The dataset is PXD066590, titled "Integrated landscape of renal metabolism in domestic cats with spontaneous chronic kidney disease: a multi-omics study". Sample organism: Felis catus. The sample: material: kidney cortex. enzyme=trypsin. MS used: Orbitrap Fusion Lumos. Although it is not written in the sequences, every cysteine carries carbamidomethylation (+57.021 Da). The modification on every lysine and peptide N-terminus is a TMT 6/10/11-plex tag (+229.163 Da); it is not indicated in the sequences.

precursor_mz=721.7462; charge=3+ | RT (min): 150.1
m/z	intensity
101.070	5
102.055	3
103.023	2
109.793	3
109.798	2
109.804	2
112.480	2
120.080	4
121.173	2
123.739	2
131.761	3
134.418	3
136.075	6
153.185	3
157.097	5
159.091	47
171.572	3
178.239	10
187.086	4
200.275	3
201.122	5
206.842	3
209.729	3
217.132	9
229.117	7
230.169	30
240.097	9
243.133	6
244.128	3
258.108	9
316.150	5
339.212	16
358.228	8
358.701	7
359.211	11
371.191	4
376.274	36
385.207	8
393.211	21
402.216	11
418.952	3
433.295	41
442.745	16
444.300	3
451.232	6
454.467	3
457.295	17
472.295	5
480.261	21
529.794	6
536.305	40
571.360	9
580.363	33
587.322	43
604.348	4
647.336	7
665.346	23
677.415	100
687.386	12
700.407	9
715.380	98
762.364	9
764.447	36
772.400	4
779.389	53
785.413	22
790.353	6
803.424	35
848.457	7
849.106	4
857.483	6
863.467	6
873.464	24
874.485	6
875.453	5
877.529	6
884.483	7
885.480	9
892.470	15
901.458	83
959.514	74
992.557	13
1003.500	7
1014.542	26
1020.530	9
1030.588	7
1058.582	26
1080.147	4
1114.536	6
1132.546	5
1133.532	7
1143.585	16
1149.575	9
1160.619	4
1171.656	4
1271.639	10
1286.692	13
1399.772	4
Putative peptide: QVMQSVGVIDLSPFGK
Chance of being right: 99%
Alternative assignments: -
Calculated mass: 2162.2175 Da | Precursor error: -0.3 ppm | Intensity explained: 39% | Bond coverage: 12 of 15 | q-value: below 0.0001 | Observed mass: 2162.217 Da | Stretches of unproven order: M3-S5, V6-G7
Matched peaks:
101.070  immonium Q
120.080  immonium F
230.169  cleaved tag
244.128  SVG internal
316.150  DLS internal
339.212  y4^2+
358.228  b1
376.274  y1
385.207  GVID internal
433.295  y2
457.295  b2
580.363  y3
677.415  y4
764.447  y5
785.413  b5-H2O
803.424  b5
877.529  y6
884.483  b6-H2O
959.514  b7
992.557  y7
1030.588  a8
1058.582  b8
1171.656  b9
1286.692  b10
1399.772  b11